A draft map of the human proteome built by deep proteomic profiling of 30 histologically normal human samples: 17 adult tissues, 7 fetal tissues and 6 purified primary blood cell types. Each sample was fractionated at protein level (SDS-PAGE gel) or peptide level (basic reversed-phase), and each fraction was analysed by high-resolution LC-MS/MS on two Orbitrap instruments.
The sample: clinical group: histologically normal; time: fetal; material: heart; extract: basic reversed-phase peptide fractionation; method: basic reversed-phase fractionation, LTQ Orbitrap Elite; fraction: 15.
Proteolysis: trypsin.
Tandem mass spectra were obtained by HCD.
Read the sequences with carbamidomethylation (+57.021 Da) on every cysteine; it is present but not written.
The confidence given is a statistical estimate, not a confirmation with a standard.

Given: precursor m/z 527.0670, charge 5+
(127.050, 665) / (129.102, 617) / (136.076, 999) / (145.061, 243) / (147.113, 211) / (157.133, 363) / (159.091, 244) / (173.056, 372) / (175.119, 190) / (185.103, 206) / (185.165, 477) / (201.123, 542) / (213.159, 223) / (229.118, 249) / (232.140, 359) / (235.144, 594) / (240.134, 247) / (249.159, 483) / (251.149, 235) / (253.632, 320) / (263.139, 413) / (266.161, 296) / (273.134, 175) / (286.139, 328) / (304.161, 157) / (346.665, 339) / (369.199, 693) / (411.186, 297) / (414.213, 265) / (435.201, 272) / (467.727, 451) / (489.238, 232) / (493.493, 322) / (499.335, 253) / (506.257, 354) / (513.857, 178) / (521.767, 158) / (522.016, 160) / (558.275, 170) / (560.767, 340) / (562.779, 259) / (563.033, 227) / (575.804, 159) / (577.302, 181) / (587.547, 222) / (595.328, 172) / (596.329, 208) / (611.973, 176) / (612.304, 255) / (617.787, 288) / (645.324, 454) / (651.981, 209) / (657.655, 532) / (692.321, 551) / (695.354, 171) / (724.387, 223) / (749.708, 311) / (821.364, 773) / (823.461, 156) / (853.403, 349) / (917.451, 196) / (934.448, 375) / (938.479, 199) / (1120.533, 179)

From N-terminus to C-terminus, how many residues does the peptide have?
A total of 22 residues.

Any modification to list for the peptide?
No, none to report.

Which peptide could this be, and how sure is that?
GDIVYIHKEVDKNWLEGEHHGR [99%]

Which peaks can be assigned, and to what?
136.076 → imm Y
821.364 → y7
369.199 → y3
235.144 → VY-CO internal
692.321 → y6
201.123 → DI-CO internal
657.655 → y16^3+
185.165 → IV-CO internal
467.727 → y8^2+
263.139 → VY internal
934.448 → y8
173.056 → b2
232.140 → y2
506.257 → y4
853.403 → y14^2+
560.767 → y9^2+
346.665 → y6^2+
286.139 → b3
253.632 → y4^2+
749.708 → y18^3+
411.186 → y7^2+
266.161 → HK internal
617.787 → y10^2+
414.213 → YIH internal
612.304 → y15^3+ isotope
229.118 → DI internal
159.091 → imm W
145.061 → a2
251.149 → IH internal
213.159 → IV internal
185.103 → y3^2+
917.451 → y15^2+
175.119 → y1
1120.533 → y9
611.973 → y15^3+
695.354 → y17^3+

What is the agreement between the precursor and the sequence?
By calculation the m/z is 527.0671, which means an error of -0.1 ppm.

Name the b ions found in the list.
b2 and b3.

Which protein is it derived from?
Vinexin (SORBS3, O60504), residues 404 to 425.

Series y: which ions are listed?
y1, y2, y3, y4, y6, y7, y8, y9, y10, y14, y15, y16, y17 and y18.